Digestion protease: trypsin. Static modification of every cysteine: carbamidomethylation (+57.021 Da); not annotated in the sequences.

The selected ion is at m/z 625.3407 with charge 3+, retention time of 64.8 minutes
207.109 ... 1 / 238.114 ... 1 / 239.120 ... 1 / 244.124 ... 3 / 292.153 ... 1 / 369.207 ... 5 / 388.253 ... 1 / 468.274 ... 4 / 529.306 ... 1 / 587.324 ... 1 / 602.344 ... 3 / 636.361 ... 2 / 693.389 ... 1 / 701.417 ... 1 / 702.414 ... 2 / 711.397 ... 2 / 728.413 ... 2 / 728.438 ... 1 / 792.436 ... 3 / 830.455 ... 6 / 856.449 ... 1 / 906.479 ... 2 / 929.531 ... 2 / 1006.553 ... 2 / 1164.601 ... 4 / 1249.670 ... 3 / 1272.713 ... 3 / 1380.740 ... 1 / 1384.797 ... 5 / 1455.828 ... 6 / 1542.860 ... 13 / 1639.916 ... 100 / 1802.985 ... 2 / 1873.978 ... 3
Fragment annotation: 388.253 -> y(4) | 602.344 -> y(6) +DV | 701.417 -> y(7) +V | 830.455 -> y(8) +E | 929.531 -> y(9) +V | 529.306 -> y(10)++ +K | 636.361 -> y(12)++ +VD | 1384.797 -> y(13) +L | 1455.828 -> y(14) +A | 728.413 -> y(14)++ | 1542.860 -> y(15) +S | 1639.916 -> y(16) +P | 1802.985 -> y(17) +Y | 207.109 -> a(2)
Call: AYPSALVDKVEVDVAGLK (secure)
Mods: none
Molecular formula: C85H140N20O27
Monoisotopic mass: 1873.0197 Da
Precursor mass error: -10.3 ppm
Matched intensity: 76%
Bond coverage: 12 of 17
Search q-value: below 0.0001
Measured neutral mass: 1873.000 Da